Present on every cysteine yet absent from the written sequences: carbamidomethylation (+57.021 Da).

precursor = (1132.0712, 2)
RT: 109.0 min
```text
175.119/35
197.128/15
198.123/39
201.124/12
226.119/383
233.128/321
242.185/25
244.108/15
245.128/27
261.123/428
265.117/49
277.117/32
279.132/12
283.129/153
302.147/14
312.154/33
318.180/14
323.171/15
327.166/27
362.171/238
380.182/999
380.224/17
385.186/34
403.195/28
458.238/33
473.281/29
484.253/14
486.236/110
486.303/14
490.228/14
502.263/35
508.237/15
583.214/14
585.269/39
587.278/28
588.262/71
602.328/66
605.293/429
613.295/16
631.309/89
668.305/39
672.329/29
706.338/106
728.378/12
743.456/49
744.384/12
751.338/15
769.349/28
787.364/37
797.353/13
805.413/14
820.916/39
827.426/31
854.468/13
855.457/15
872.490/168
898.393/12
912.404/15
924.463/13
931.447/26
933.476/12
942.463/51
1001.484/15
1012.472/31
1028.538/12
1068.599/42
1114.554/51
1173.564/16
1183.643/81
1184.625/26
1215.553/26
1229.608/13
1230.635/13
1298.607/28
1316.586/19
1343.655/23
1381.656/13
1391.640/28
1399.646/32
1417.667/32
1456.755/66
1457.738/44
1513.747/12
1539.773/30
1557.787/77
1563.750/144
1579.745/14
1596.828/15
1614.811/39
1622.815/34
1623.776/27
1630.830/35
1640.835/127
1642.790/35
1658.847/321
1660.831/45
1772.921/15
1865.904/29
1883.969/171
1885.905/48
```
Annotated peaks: 283.129 is y2 +YT, 380.182 is y3 +P, 508.237 is y4 +Q, 605.293 is y5 +P, 706.338 is y6 +T, 1391.640 is y12, 242.185 is b2 +KL, 486.303 is b4 +PF, 743.456 is b7 +GTV, 872.490 is b8 +E, 1068.599 is b10 +PV, 1183.643 is b11 +D, 1343.655 is b12 +C, 672.329 is b12²⁺, 1456.755 is b13 +L, 1557.787 is b14 +T, 1658.847 is b15 +T, 1883.969 is b17 +PQ, 265.117 is y2-H2O, 362.171 is y3-H2O, 490.228 is y4-H2O, 587.278 is y5-H2O, 588.262 is y5-NH3, 854.468 is b8-H2O, 855.457 is b8-NH3, 1539.773 is b14-H2O, 1640.835 is b15-H2O, 820.916 is b15-H2O²⁺, 933.476 is b17-H2O²⁺, 197.128 is int. PV, 198.123 is int. PQ-CO, 201.124 is int. TV, 226.119 is int. PQ, 233.128 is int. PY-CO, 245.128 is int. PF, 261.123 is int. PY, 302.147 is int. PFG, 312.154 is int. PVD, 323.171 is int. PQP, 327.166 is int. TPQ, 403.195 is int. PFGT, 486.236 is int. PQPY, 502.263 is int. PFGTV, 585.269 is int. PVDCL, 631.309 is int. PFGTVE
Putative peptide: KLPFGTVEPVDCLTTPQPYT
Estimated confidence: 99%
Not ruled out: none in contention
Modified residues: only the fixed ones | Formula: C103H159N23O32S | Monoisotopic mass: 2262.1242 Da | Matched intensity: 77% | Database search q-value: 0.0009 | From protein: Sushi, von Willebrand factor type A, EGF and pentraxin domain-containing protein 1-like (NEMVEDRAFT_v1g125015, A7SNM7) | Location: 231-250 | Termini: one end was not made by the enzyme

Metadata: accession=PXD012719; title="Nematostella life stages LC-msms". Species: Nematostella vectensis. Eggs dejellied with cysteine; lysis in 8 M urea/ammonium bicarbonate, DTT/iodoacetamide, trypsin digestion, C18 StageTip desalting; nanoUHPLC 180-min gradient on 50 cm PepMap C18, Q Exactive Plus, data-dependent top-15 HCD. Proteins were digested with trypsin. These are HCD spectra.